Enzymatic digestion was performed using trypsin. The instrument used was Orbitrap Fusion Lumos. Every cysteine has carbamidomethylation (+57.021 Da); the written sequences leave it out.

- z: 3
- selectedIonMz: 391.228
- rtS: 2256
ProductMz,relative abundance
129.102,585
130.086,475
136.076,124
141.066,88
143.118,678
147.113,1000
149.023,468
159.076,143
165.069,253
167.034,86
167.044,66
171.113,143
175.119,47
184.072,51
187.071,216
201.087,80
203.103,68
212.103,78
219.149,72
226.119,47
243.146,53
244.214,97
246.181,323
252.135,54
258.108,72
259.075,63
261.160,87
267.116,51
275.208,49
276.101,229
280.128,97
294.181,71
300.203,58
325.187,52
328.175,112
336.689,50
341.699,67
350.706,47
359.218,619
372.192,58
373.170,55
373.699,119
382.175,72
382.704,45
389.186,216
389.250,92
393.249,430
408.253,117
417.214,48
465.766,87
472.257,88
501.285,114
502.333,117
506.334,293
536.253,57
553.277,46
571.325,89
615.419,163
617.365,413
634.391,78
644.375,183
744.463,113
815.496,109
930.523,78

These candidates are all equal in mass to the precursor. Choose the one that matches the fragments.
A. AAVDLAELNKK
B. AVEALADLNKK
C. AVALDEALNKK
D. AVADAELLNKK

Answer: D
Number of matched b and y ions: 8 for A, 7 for B, 8 for C and 12 for D.

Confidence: very strong
Fragment annotation:
  129.102 y1-H2O
  130.086 y1-NH3
  143.118 a2
  147.113 y1
  171.113 b2
  258.108 int(ADA)
  275.208 y2
  389.250 y3
  408.253 y7^2
  465.766 y8^2
  501.285 y9^2
  502.333 y4
  615.419 y5
  744.463 y6
  815.496 y7
  930.523 y8